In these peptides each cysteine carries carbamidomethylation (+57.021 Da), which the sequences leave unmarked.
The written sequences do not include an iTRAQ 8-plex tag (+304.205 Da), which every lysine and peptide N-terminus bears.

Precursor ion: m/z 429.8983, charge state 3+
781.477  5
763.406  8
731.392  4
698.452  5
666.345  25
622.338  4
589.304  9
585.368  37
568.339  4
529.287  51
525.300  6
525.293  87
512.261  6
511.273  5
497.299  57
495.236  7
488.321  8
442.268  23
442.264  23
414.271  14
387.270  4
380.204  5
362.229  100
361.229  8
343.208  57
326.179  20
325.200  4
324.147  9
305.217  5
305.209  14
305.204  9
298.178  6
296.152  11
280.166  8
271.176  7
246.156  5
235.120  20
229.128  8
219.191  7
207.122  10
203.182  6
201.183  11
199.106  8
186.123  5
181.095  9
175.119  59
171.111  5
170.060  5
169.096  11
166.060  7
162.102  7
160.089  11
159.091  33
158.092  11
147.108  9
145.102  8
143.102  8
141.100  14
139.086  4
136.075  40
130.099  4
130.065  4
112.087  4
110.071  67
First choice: GYPHWPAR (firm)
Molecular formula: C54[13C]7H86N17[15N]O13
Calculated mass: 1286.6827 Da
Error: -7.5 ppm
Residues whose order the peaks leave open: none
Identified fragments: {"imm. H": 110.071, "imm. R-NH3": 112.087, "imm. Y": 136.075, "y(1)-NH3": 158.092, "imm. W": 159.091, "int(PA)": 169.096, "y(1)": 175.119, "int(PH-CO)": 207.122, "y(2)-NH3": 229.128, "int(PH)": 235.120, "y(2)": 246.156, "int(HW-CO)": 296.152, "intact tag": 305.209, "int(HW)": 324.147, "y(3)-H2O": 325.200, "y(3)-NH3": 326.179, "y(3)": 343.208, "b(1)": 362.229, "b(4)++": 380.204, "a(2)": 497.299, "y(4)-H2O": 511.273, "y(4)-NH3": 512.261, "b(2)": 525.300, "y(4)": 529.287, "b(3)": 622.338, "y(5)": 666.345, "y(6)": 763.406}

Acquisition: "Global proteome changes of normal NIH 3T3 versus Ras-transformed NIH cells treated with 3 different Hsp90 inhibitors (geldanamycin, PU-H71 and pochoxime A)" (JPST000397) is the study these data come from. Species: Mus musculus. Recorded for this sample: material: cultured fibroblast cells; time: 24 h treatment; medium: DMEM with 10% fetal bovine serum; mixed in run: normal NIH-3T3 and Ras-transformed NIH-3T3 cells treated with vehicle (DMSO), geldanamycin, PU-H71 or pochoxime A. The peptides result from digestion with trypsin. The instrument in this experiment was TripleTOF 5600.